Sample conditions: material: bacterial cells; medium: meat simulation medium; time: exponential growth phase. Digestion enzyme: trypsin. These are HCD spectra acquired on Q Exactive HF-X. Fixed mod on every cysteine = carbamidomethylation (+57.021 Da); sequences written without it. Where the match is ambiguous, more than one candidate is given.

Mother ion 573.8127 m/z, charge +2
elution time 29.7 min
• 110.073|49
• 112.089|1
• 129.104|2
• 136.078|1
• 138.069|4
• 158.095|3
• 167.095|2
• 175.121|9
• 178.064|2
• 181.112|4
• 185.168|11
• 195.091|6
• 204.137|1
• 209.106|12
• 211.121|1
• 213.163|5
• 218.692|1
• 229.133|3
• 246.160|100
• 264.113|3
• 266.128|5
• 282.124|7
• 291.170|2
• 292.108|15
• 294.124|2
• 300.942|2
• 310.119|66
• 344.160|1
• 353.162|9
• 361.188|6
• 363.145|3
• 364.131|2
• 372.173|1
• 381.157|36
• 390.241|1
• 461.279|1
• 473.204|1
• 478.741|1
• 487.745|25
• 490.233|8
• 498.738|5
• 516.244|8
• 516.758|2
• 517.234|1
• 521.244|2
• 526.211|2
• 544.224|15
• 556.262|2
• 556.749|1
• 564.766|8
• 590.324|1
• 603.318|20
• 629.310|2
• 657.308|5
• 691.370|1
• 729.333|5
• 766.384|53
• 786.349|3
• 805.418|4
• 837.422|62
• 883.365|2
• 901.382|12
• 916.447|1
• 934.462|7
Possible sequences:
1) VLENTEAVSGK (90%)
Modifications: none | Molecular formula: C48H83N13O19 | Matched intensity: 6% | Source protein: DNA polymerase I (polA, A0A1D2LXK9) | Taxon: Brochothrix thermosphacta | Observed mass: 1145.611 Da | Order not shown by the fragments: V1-L2, G10-K11
Fragment matches:
• 110.073|49 <n/a>
• 112.089|1 <n/a>
• 129.104|2 <y1-18>
• 136.078|1 <n/a>
• 138.069|4 <n/a>
• 158.095|3 <n/a>
• 167.095|2 <n/a>
• 175.121|9 <n/a>
• 178.064|2 <n/a>
• 181.112|4 <n/a>
• 185.168|11 <a2>
• 195.091|6 <n/a>
• 204.137|1 <y2>
• 209.106|12 <n/a>
• 211.121|1 <n/a>
• 213.163|5 <b2>
• 218.692|1 <n/a>
• 229.133|3 <n/a>
• 246.160|100 <n/a>
• 264.113|3 <n/a>
• 266.128|5 <n/a>
• 282.124|7 <n/a>
• 291.170|2 <y3>
• 292.108|15 <n/a>
• 294.124|2 <n/a>
• 300.942|2 <n/a>
• 310.119|66 <n/a>
• 344.160|1 <n/a>
• 353.162|9 <n/a>
• 361.188|6 <n/a>
• 363.145|3 <n/a>
• 364.131|2 <n/a>
• 372.173|1 <n/a>
• 381.157|36 <n/a>
• 390.241|1 <y4>
• 461.279|1 <y5>
• 473.204|1 <n/a>
• 478.741|1 <n/a>
• 487.745|25 <n/a>
• 490.233|8 <n/a>
• 498.738|5 <n/a>
• 516.244|8 <n/a>
• 516.758|2 <n/a>
• 517.234|1 <n/a>
• 521.244|2 <n/a>
• 526.211|2 <n/a>
• 544.224|15 <n/a>
• 556.262|2 <n/a>
• 556.749|1 <n/a>
• 564.766|8 <n/a>
• 590.324|1 <y6>
• 603.318|20 <n/a>
• 629.310|2 <n/a>
• 657.308|5 <n/a>
• 691.370|1 <y7>
• 729.333|5 <n/a>
• 766.384|53 <n/a>
• 786.349|3 <n/a>
• 805.418|4 <y8>
• 837.422|62 <n/a>
• 883.365|2 <n/a>
• 901.382|12 <n/a>
• 916.447|1 <y9-18>
• 934.462|7 <y9>
Another precursor seems to contribute: DGHAYIEDAR (2+, m/z 573.77): y1 175.121, y2 246.160, b3 310.119, y3 361.188, b4 381.157, y4 490.233, b5 544.224, y5 603.318, b6 657.308, y6 766.384, b7 786.349, y7 837.422, b8 901.382